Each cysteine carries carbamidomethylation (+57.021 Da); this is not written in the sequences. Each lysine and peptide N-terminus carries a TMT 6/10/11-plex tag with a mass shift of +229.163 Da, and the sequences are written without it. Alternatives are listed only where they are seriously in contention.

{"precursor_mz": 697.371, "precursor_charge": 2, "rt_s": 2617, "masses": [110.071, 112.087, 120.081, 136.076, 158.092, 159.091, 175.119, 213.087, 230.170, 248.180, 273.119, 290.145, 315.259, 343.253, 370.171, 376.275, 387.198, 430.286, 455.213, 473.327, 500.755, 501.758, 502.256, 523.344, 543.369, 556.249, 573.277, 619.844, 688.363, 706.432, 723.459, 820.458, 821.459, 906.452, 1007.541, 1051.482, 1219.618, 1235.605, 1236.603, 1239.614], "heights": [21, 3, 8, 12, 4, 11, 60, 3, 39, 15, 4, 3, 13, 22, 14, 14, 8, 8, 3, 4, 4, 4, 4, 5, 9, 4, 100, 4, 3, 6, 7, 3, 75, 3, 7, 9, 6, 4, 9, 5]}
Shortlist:
1. ISLYDWPDR	almost certain
Theoretical neutral mass: 1392.7241 Da
Matched intensity: 78%
Bond coverage: 8 of 8
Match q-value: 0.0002
Source protein: Uncharacterized protein (DQK91_20850, A0A6P1ZBG6)
Species: Oceanidesulfovibrio marinus
Neutral mass: 1392.727 Da
Annotated peaks: 573.277 y4; 821.459 b5; 175.119 y1; 230.170 cleaved tag; 343.253 b1; 370.171 y3-NH3; 315.259 a1; 136.076 imm Y; 159.091 imm W; 543.369 b3; 1051.482 y8; 430.286 b2; 387.198 y3; 1007.541 b6; 1219.618 b8; 706.432 b4; 556.249 y4-NH3; 273.119 y2-NH3; 158.092 y1-NH3; 688.363 p-H2O^2; 112.087 imm R-NH3; 213.087 int PD; 290.145 y2

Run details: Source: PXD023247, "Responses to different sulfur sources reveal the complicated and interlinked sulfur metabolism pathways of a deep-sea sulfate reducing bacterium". Source organism: Oceanidesulfovibrio marinus. Conditions of this sample: run type: fraction series; strain: CS1; material: cells. Digest: trypsin. Mass spectrometer: Q Exactive Plus. Fragmentation method: HCD.